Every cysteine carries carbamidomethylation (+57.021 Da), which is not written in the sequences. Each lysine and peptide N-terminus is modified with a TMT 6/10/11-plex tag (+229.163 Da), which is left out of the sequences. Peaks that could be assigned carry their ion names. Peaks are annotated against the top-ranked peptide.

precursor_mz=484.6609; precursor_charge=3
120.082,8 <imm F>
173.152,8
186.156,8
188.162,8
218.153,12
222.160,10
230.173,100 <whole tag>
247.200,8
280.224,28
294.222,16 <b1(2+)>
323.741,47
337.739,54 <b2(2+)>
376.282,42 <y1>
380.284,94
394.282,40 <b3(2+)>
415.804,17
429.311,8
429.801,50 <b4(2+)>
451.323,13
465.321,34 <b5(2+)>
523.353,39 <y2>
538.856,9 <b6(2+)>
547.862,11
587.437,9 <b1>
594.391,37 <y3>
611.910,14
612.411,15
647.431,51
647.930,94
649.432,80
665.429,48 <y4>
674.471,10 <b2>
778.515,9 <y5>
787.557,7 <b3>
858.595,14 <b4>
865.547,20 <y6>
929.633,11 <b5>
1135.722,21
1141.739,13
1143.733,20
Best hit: KSIAAFK (high, 99%)
Modified residues: only the fixed ones
Molecular formula: C60[13C]12H121N12[15N]3O15
Monoisotopic mass: 1450.9480 Da
Precursor mass error: +8.8 ppm
Bonds covered: 6 of 6
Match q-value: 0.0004
Protein match: Large ribosomal subunit protein uL5 (rplE, B8G1X8)
Residues: 72-78
Organism: Desulfitobacterium hafniense
Precursor neutral mass: 1450.961 Da

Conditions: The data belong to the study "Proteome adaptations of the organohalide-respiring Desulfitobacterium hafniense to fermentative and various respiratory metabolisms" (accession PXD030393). Sampled organism(s): Desulfitobacterium hafniense DCB-2. Proteins were proteolysed with trypsin. Spectra were recorded on Orbitrap Fusion Lumos using HCD fragmentation.